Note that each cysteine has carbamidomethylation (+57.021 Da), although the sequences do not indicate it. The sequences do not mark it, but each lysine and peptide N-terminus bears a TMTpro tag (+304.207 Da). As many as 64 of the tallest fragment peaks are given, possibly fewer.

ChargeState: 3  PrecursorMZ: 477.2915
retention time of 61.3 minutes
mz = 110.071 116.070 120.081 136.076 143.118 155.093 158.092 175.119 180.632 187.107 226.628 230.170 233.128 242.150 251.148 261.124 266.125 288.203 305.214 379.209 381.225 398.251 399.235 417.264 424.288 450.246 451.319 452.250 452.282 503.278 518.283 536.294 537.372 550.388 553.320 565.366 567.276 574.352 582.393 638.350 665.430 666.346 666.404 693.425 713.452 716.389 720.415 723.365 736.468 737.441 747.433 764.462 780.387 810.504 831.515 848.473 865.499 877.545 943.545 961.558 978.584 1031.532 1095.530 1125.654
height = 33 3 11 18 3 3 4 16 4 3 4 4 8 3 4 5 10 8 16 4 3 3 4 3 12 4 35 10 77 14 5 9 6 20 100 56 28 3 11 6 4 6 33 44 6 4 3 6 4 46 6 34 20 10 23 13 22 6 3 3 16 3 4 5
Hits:
* FLQAIHQLR	very high
Molecular formula: C60[13C]7H109N17[15N]2O15; Monoisotopic mass: 1428.8526 Da; Observed mass: 1428.853 Da; Order not shown by the fragments: H6-Q7
Ion assignments:
m/z 175.119: y1
m/z 288.203: y2
m/z 553.320: y4
m/z 666.404: y5
m/z 737.441: y6
m/z 865.499: y7
m/z 978.584: y8
m/z 452.282: b1
m/z 565.366: b2
m/z 693.425: b3
m/z 764.462: b4
m/z 877.545: b5
m/z 158.092: y1-NH3
m/z 398.251: y3-H2O
m/z 399.235: y3-NH3
m/z 536.294: y4-NH3
m/z 720.415: y6-NH3
m/z 848.473: y7-NH3
m/z 961.558: y8-NH3
m/z 747.433: b4-NH3
m/z 424.288: a1
m/z 537.372: a2
m/z 665.430: a3
m/z 736.468: a4
m/z 242.150: int LQ
m/z 251.148: int IH
m/z 266.125: int HQ
m/z 379.209: int IHQ
m/z 450.246: int QAIH
m/z 110.071: immonium H
m/z 120.081: immonium F
m/z 305.214: intact tag

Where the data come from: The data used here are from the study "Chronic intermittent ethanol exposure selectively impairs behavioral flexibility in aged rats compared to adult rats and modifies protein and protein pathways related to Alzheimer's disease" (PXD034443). The sample was taken from Rattus norvegicus. Sample details: material: hippocampus; time: young adult (8 weeks old at start); tmt mix: ethanol gavage and water gavage rats; fraction: 22. Protein cleavage by trypsin. Mass spectrometer used: Q Exactive HF.